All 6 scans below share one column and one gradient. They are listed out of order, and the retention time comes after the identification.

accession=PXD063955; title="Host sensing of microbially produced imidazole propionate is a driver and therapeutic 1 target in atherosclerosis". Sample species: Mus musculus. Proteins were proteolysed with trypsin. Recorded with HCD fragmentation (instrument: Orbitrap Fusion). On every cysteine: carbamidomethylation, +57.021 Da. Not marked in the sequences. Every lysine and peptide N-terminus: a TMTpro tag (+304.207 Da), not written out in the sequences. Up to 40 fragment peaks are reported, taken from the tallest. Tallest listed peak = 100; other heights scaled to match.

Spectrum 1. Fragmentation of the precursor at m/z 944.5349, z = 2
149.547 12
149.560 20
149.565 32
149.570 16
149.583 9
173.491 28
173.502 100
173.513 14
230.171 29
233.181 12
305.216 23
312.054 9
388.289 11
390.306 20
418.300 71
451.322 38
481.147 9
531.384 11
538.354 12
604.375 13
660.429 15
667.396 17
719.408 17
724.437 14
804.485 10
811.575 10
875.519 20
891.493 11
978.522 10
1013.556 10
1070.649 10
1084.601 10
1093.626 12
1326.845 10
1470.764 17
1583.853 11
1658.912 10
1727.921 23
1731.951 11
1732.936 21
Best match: LLSAWMTGWSK, 99%
Peaks accounted for:
149.547 12 n/a
149.560 20 n/a
149.565 32 n/a
149.570 16 n/a
149.583 9 n/a
173.491 28 n/a
173.502 100 n/a
173.513 14 n/a
230.171 29 n/a
233.181 12 n/a
305.216 23 intact tag
312.054 9 n/a
388.289 11 n/a
390.306 20 a1
418.300 71 b1
451.322 38 y1
481.147 9 n/a
531.384 11 b2
538.354 12 y2
604.375 13 n/a
660.429 15 n/a
667.396 17 n/a
719.408 17 n/a
724.437 14 y3
804.485 10 n/a
811.575 10 n/a
875.519 20 b5
891.493 11 n/a
978.522 10 n/a
1013.556 10 y6
1070.649 10 n/a
1084.601 10 n/a
1093.626 12 n/a
1326.845 10 n/a
1470.764 17 y10
1583.853 11 n/a
1658.912 10 n/a
1727.921 23 n/a
1731.951 11 n/a
1732.936 21 n/a
Eluted at 152.6 min

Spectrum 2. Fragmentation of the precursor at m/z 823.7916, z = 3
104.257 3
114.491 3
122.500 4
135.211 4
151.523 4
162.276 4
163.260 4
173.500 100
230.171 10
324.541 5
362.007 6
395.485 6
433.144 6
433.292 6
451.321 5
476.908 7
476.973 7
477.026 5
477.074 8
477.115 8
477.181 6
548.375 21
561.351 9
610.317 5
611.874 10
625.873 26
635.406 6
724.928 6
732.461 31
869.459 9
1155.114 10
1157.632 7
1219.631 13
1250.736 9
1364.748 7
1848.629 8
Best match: KQQQEPTCEPSPK, 99%
Peaks accounted for:
104.257 3 n/a
114.491 3 n/a
122.500 4 n/a
135.211 4 n/a
151.523 4 n/a
162.276 4 n/a
163.260 4 n/a
173.500 100 n/a
230.171 10 n/a
324.541 5 n/a
362.007 6 n/a
395.485 6 n/a
433.144 6 n/a
433.292 6 b2^2
451.321 5 y1
476.908 7 n/a
476.973 7 n/a
477.026 5 n/a
477.074 8 n/a
477.115 8 n/a
477.181 6 n/a
548.375 21 y2
561.351 9 b4^2
610.317 5 y8^2
611.874 10 n/a
625.873 26 b5^2
635.406 6 y3
724.928 6 b7^2
732.461 31 y4
869.459 9 b9^2
1155.114 10 n/a
1157.632 7 n/a
1219.631 13 y8
1250.736 9 b5
1364.748 7 n/a
1848.629 8 n/a
Eluted at 35.3 min

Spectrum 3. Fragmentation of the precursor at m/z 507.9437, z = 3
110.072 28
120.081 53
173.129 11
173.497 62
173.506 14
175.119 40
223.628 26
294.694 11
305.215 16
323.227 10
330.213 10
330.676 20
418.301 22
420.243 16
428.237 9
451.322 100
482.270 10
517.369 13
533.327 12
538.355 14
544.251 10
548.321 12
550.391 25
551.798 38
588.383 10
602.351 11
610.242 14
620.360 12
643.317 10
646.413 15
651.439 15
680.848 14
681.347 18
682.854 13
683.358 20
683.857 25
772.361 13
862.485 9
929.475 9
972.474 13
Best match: DLSLEVDRDR, 99%
Peaks accounted for:
110.072 28 n/a
120.081 53 n/a
173.129 11 n/a
173.497 62 n/a
173.506 14 n/a
175.119 40 y1
223.628 26 y3^2
294.694 11 n/a
305.215 16 intact tag
323.227 10 n/a
330.213 10 n/a
330.676 20 y5^2
418.301 22 n/a
420.243 16 b1
428.237 9 y3-H2O
451.322 100 n/a
482.270 10 n/a
517.369 13 n/a
533.327 12 b2
538.355 14 n/a
544.251 10 y4-NH3
548.321 12 n/a
550.391 25 n/a
551.798 38 y9^2
588.383 10 n/a
602.351 11 b3-H2O
610.242 14 n/a
620.360 12 b3
643.317 10 y5-NH3
646.413 15 n/a
651.439 15 n/a
680.848 14 n/a
681.347 18 n/a
682.854 13 n/a
683.358 20 n/a
683.857 25 n/a
772.361 13 y6-NH3
862.485 9 b5
929.475 9 n/a
972.474 13 y8-NH3
Eluted at 67.9 min

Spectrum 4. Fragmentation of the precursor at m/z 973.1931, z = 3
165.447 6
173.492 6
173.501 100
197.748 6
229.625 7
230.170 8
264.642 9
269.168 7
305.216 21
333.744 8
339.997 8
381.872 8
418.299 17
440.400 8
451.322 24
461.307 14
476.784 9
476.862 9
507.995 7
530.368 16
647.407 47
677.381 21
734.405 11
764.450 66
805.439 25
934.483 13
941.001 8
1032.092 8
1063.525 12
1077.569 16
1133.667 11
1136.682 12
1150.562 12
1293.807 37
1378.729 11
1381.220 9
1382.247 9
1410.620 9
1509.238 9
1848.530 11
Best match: LGSDGAEESMETLPKPSEK, 99%
Peaks accounted for:
165.447 6 n/a
173.492 6 n/a
173.501 100 n/a
197.748 6 n/a
229.625 7 n/a
230.170 8 n/a
264.642 9 n/a
269.168 7 n/a
305.216 21 intact tag
333.744 8 n/a
339.997 8 n/a
381.872 8 n/a
418.299 17 b1
440.400 8 n/a
451.322 24 y1
461.307 14 n/a
476.784 9 n/a
476.862 9 n/a
507.995 7 n/a
530.368 16 int(PK)
647.407 47 y6^2
677.381 21 b4
734.405 11 b5
764.450 66 y4
805.439 25 b6
934.483 13 b7
941.001 8 n/a
1032.092 8 n/a
1063.525 12 b8
1077.569 16 b15^2
1133.667 11 n/a
1136.682 12 n/a
1150.562 12 b9
1293.807 37 y6
1378.729 11 n/a
1381.220 9 n/a
1382.247 9 n/a
1410.620 9 n/a
1509.238 9 n/a
1848.530 11 n/a
Eluted at 137.6 min

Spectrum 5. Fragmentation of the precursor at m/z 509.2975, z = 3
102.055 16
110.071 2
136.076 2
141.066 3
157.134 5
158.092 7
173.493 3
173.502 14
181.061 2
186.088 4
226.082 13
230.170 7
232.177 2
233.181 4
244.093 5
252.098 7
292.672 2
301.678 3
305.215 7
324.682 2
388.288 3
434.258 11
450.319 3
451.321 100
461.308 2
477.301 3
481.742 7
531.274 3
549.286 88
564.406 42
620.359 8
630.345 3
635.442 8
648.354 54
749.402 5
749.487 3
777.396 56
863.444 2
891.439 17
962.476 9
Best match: QDTQNALK, 90%
Peaks accounted for:
102.055 16 n/a
110.071 2 n/a
136.076 2 n/a
141.066 3 n/a
157.134 5 n/a
158.092 7 int(NA-CO)
173.493 3 n/a
173.502 14 n/a
181.061 2 n/a
186.088 4 int(NA)
226.082 13 n/a
230.170 7 n/a
232.177 2 n/a
233.181 4 n/a
244.093 5 n/a
252.098 7 n/a
292.672 2 n/a
301.678 3 n/a
305.215 7 intact tag
324.682 2 n/a
388.288 3 n/a
434.258 11 n/a
450.319 3 n/a
451.321 100 y1
461.308 2 n/a
477.301 3 n/a
481.742 7 n/a
531.274 3 b2-NH3
549.286 88 n/a
564.406 42 y2
620.359 8 n/a
630.345 3 n/a
635.442 8 y3
648.354 54 n/a
749.402 5 n/a
749.487 3 y4
777.396 56 b4
863.444 2 n/a
891.439 17 b5
962.476 9 b6
Eluted at 93.7 min

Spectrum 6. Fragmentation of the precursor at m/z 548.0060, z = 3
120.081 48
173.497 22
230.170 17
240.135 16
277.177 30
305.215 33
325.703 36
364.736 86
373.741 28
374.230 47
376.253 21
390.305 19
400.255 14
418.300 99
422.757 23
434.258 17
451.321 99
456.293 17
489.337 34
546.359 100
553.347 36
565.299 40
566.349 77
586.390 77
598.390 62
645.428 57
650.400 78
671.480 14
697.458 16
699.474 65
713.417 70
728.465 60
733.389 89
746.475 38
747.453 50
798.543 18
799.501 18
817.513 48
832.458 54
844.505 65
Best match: EMPAVLVFK, 90%
Peaks accounted for:
120.081 48 immonium F
173.497 22 n/a
230.170 17 n/a
240.135 16 n/a
277.177 30 n/a
305.215 33 intact tag
325.703 36 n/a
364.736 86 n/a
373.741 28 n/a
374.230 47 n/a
376.253 21 n/a
390.305 19 n/a
400.255 14 n/a
418.300 99 n/a
422.757 23 n/a
434.258 17 b1
451.321 99 y1
456.293 17 n/a
489.337 34 n/a
546.359 100 n/a
553.347 36 n/a
565.299 40 b2
566.349 77 n/a
586.390 77 n/a
598.390 62 y2
645.428 57 n/a
650.400 78 n/a
671.480 14 n/a
697.458 16 y3
699.474 65 n/a
713.417 70 n/a
728.465 60 n/a
733.389 89 b4
746.475 38 n/a
747.453 50 n/a
798.543 18 n/a
799.501 18 n/a
817.513 48 n/a
832.458 54 b5
844.505 65 n/a
Likely co-fragmented peptide: LPALVPPPPPALR (3+, m/z 548.02): y4 = 456.293, y5 = 553.347, b3 = 586.390, y6 = 650.400, b4 = 699.474, y7 = 747.453, b5 = 798.543, y8 = 844.505
Eluted at 235.3 min